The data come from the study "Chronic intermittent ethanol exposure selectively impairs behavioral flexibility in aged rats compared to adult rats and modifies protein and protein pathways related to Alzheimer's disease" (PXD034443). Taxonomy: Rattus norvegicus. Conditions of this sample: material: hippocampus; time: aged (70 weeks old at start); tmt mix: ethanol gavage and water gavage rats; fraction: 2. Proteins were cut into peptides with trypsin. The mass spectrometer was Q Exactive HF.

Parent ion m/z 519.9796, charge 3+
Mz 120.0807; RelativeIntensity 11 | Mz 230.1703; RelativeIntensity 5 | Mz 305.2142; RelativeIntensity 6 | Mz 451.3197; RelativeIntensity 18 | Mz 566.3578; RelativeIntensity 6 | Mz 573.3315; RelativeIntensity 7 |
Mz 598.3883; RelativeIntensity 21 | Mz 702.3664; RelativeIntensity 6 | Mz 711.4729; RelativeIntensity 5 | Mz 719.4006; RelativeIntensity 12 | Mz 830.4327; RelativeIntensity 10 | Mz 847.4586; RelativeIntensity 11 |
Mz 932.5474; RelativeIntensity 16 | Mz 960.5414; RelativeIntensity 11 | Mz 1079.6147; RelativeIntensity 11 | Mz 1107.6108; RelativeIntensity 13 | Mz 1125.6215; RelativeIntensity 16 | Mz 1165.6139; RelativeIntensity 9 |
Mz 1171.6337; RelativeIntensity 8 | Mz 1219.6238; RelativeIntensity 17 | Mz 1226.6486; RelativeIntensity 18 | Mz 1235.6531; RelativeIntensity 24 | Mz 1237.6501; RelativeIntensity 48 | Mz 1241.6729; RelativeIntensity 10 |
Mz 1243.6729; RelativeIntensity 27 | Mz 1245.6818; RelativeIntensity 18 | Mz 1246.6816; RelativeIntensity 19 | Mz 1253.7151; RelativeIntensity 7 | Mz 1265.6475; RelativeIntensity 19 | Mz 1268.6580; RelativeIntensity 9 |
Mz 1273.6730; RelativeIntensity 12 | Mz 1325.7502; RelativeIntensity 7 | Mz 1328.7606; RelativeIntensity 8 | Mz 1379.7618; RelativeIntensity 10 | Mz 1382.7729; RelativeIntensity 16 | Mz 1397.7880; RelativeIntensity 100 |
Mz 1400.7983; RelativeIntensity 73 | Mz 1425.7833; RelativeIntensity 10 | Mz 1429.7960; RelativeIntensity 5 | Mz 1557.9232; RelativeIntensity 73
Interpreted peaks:
451.3197 y1 +K[+304.2071]
598.3883 y2 +F
711.4729 y3 +L
719.4006 b3 +[+304.2071]-REE
847.4586 b4 +Q
960.5414 b5 +L
1107.6108 b6 +F
1079.6147 y6-H2O
573.3315 b2-NH3
830.4327 b4-NH3
932.5474 a5
1557.9232 precursor
120.0807 Imm-F
305.2142 intact tag
Top hit: [+304.2071]-REEQLFK[+304.2071]
Certainty: 0.99
Elemental formula: C58[13C]14H118N14[15N]4O19 | Theoretical neutral mass: 1556.9172 Da | Share of listed intensity explained: 31% | Neutral mass: 1556.917 Da